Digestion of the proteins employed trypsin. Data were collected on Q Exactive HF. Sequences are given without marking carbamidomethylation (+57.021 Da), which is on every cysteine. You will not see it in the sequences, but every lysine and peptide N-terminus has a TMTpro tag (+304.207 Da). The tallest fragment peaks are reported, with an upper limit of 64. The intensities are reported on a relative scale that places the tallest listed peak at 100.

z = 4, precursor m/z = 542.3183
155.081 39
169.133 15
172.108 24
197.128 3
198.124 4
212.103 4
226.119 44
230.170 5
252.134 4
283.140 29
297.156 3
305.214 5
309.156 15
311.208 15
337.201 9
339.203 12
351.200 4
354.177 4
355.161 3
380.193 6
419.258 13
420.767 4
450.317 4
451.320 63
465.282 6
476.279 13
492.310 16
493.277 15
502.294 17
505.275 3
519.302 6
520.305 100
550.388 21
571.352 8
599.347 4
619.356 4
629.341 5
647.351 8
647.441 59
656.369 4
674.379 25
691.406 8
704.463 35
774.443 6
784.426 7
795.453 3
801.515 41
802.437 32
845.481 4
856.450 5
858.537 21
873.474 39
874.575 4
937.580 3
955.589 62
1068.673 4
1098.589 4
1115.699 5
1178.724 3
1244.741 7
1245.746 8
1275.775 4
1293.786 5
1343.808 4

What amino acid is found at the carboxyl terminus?
Lysine, written K.

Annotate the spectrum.
451.320 = y1 +K, 550.388 = y2 +V, 647.441 = y3 +P, 704.463 = y4 +G, 801.515 = y5 +P, 858.537 = y6 +G, 955.589 = y7 +P, 1068.673 = y8 +L, 1293.786 = y11 +PGA, 419.258 = b2 +GG, 520.305 = b3 +T, 674.379 = b5 +PG, 802.437 = b6 +Q, 873.474 = b7 +A, 1098.589 = b10 +PGA, 502.294 = b3-H2O, 599.347 = b4-H2O, 656.369 = b5-H2O, 784.426 = b6-H2O, 856.450 = b7-NH3, 492.310 = a3, 774.443 = a6, 845.481 = a7, 155.081 = int(PG), 169.133 = int(PV-CO), 197.128 = int(PV), 212.103 = int(GPG), 226.119 = int(APG), 252.134 = int(PGP), 283.140 = int(PGQ), 297.156 = int(QAP), 309.156 = int(PGPG), 339.203 = int(PGAL), 351.200 = int(PGPV), 354.177 = int(PGQA), 493.277 = int(PGALPG), 505.275 = int(PGPGPV), 305.214 = tag ion

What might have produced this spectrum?
GGTPGQAPGALPGPGPVK
Confidence: very high, 99%

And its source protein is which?
Dynactin subunit 1 (Dctn1, P28023), residues 1070 to 1087 (shared; other genes: 1).

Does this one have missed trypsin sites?
No.

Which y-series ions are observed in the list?
y1, y2, y3, y4, y5, y6, y7, y8 and y11.